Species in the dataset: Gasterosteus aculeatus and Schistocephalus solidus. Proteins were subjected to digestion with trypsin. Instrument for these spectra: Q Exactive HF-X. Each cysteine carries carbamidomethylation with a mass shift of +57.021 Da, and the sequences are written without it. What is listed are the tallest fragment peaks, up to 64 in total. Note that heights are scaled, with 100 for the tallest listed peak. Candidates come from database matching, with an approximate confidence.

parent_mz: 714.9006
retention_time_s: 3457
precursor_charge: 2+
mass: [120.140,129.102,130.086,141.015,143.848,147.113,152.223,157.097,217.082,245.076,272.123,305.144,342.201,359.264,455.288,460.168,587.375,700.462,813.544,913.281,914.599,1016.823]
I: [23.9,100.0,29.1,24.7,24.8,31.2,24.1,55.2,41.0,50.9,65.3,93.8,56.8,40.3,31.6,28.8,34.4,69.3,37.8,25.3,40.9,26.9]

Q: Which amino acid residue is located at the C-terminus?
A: Lysine, i.e. K.

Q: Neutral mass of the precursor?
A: Multiplying (m/z − 1.00728) by 2 gives a neutral mass of 1427.787 Da.

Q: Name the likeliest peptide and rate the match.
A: GVDENTIIEVLVK
Confidence in the match: 0.99
Runners-up: -

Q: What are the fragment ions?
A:
| m/z | ion |
|---|---|
| 129.102 | a2 |
| 130.086 | y1-NH3 |
| 147.113 | y1 |
| 157.097 | b2 |
| 217.082 | int(DE-CO) |
| 245.076 | int(DE) |
| 272.123 | b3 |
| 342.201 | int(IEV) |
| 359.264 | y3 |
| 455.288 | int(IIEV) |
| 460.168 | int(DENT) |
| 587.375 | y5 |
| 700.462 | y6 |
| 813.544 | y7 |
| 914.599 | y8 |

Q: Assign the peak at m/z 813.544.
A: At m/z 813.544 the ion is y7, which denotes the last 7 residues (IIEVLVK), charge 1+.

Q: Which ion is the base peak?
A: The ion a2 accounts for m/z 129.102: the first 2 residues (GV), charge 1+, minus CO.

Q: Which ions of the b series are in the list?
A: b2 and b3.